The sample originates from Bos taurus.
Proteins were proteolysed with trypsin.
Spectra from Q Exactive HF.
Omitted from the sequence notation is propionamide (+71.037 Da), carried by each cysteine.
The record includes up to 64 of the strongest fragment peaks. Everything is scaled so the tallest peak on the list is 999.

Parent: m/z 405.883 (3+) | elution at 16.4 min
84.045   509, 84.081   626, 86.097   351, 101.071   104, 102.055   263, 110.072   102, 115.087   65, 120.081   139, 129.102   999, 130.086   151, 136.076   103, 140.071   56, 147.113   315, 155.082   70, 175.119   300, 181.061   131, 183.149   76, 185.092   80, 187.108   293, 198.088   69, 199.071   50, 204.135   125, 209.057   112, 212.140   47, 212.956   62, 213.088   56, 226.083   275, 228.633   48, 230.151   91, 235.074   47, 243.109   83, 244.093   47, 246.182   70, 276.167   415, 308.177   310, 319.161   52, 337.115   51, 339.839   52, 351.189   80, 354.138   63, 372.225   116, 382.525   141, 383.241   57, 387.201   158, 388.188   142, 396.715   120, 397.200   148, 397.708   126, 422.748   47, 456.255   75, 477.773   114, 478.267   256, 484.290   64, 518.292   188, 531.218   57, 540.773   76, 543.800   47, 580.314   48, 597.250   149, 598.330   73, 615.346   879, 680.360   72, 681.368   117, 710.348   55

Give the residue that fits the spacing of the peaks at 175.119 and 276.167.
A difference of 101.048 is observed; it matches threonine (T), residue mass 101.048.

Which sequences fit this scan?
ENQTKPLETR
Match probability: 0.99
Other contenders: none in contention

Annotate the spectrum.
ion	m/z
immonium E-H2O	84.045
immonium K-NH3	84.081
immonium L/I	86.097
immonium Q	101.071
a1+	102.055
y1+	175.119
TK-H2O internal	212.140
b2-H2O+	226.083
TK internal	230.151
NQ internal	243.109
b2+	244.093
y2+	276.167
y5++	308.177
b3-H2O+	354.138
y6++	372.225
y3-H2O+	387.201
b7-NH3++	397.708
y7++	422.748
y8-H2O++	477.773
y8-NH3++	478.267
y4+	518.292
y9++	543.800
y5+	615.346

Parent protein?
3-ketodihydrosphingosine reductase (KDSR, Q2KIJ5), residues 227 to 236.

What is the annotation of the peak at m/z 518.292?
m/z 518.292 represents y4+, namely the last 4 residues (LETR), charge 1+.